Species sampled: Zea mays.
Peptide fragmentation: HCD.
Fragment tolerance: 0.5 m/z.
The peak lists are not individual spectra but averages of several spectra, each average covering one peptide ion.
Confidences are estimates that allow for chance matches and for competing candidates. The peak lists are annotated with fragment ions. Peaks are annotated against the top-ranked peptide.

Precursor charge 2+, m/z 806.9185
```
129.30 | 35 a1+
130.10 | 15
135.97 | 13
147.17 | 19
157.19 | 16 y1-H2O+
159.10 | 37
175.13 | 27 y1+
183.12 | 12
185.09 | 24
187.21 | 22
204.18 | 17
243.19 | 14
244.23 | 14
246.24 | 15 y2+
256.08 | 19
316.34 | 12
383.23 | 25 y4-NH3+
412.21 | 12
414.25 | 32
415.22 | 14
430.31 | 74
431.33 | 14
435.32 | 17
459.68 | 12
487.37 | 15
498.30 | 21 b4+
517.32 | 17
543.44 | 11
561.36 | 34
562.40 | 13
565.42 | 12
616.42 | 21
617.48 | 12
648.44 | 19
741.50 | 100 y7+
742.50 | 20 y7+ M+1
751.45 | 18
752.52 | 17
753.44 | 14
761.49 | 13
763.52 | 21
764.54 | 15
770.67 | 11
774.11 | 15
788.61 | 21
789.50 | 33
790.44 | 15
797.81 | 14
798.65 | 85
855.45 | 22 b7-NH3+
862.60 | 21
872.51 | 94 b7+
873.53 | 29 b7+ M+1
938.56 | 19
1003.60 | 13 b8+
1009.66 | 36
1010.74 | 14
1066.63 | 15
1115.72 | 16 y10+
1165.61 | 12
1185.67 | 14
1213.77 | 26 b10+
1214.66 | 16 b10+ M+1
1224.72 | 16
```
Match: RIVEQMDMPLPGAR 0.90
Monoisotopic mass: 1611.8225 Da
Explained intensity: 33%
Cleavages seen: 6 of 13
Residues the ladder does not order: R1-E4, Q5-D7, P9-L10, P11-G12